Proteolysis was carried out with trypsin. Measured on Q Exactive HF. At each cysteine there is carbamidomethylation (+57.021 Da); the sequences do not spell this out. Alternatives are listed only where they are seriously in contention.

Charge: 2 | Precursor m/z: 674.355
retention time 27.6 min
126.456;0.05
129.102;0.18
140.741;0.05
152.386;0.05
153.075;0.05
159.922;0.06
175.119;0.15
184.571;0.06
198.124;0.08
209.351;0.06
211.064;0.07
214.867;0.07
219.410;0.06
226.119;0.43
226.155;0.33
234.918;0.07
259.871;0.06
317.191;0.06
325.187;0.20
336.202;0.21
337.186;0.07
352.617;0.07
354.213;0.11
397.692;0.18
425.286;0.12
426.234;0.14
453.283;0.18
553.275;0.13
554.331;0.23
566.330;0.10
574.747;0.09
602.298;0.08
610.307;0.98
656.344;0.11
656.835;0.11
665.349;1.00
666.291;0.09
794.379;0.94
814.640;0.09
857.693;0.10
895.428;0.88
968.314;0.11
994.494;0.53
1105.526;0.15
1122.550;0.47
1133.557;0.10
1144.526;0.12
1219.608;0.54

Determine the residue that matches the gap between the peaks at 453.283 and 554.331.
The difference is 101.048, which corresponds to threonine (T), residue mass 101.048.

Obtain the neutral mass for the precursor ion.
Computed: 1346.695 Da. Method: (m/z − 1.00728) × 2.

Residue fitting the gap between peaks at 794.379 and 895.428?
Gap of 101.049 observed, consistent with residue mass 101.048 for threonine (T).

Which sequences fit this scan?
KPQVTPQSGSYR (confidence 99%)

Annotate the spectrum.
175.119 (y1), 198.124 (internal PQ-CO), 226.119 (internal PQ), 226.155 (b2), 317.191 (b6-H2O^2), 325.187 (internal PQV), 336.202 (b3-H2O), 337.186 (b3-NH3), 354.213 (b3), 397.692 (y7^2), 425.286 (a4), 426.234 (internal PQVT), 453.283 (b4), 554.331 (b5), 610.307 (y11^2), 665.349 (precursor-H2O^2), 794.379 (y7), 895.428 (y8), 994.494 (y9), 1105.526 (y10-NH3), 1122.550 (y10), 1219.608 (y11)

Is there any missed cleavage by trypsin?
None were missed.

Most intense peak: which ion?
m/z 665.349 is precursor-H2O^2: the whole peptide after loss of water.